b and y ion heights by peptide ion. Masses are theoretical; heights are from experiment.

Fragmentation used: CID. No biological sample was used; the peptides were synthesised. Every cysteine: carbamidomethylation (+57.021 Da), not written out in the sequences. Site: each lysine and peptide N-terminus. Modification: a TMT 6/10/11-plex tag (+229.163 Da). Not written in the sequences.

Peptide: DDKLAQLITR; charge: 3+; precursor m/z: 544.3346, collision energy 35
175.119 13 y1
276.167 2 y2
345.197 15 b1
351.219 5 y6^2+
389.251 2 y3
407.761 5 y7^2+
409.245 11 b3^2+
460.224 42 b2
465.787 20 b4^2+
501.305 29 b5^2+
502.335 7 y4
565.335 85 b6^2+
586.390 98 y8^2+
621.877 100 b7^2+
630.393 15 y5
643.903 85 y9^2+
678.419 29 b8^2+
701.430 36 y6
728.942 44 b9^2+
814.515 7 y7
817.482 2 b3
930.566 2 b4
1129.662 2 b6

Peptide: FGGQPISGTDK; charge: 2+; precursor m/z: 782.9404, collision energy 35
376.276 63 y1
377.239 19 b1
434.260 7 b2
473.774 3 y7^2+
491.303 22 y2
592.350 10 y3
619.340 83 b4
649.372 20 y4
716.393 6 b5
736.404 32 y5
829.477 19 b6
849.488 5 y6
916.509 13 b7
946.541 100 y7
973.530 4 b8
1074.578 8 b9
1131.621 5 y9
1188.642 24 y10
1189.605 72 b10

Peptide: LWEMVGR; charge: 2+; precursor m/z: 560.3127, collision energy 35
175.119 9 y1
231.628 4 y4^2+
232.140 4 y2
331.209 4 y3
343.254 37 b1
462.249 82 y4
529.334 20 b2
591.292 19 y5
658.376 100 b3
777.371 98 y6
789.417 66 b4
888.485 52 b5
945.507 37 b6

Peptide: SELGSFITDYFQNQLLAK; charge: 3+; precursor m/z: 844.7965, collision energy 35
376.276 49 y1
446.245 6 b2
447.313 56 y2
458.295 3 y6^2+
522.324 3 y7^2+
559.329 7 b3
560.397 50 y3
595.858 6 y8^2+
616.350 3 b4
673.481 29 y4
677.390 3 y9^2+
703.382 7 b5
734.904 3 y10^2+
785.427 10 y11^2+
801.540 17 y5
850.451 4 b6
915.582 19 y6
959.020 1 y14^2+
963.535 10 b7
1043.641 100 y7
1064.583 4 b8
1179.609 13 b9
1190.709 6 y8
1342.673 7 b10
1489.741 4 b11
1617.800 3 b12
1731.843 1 b13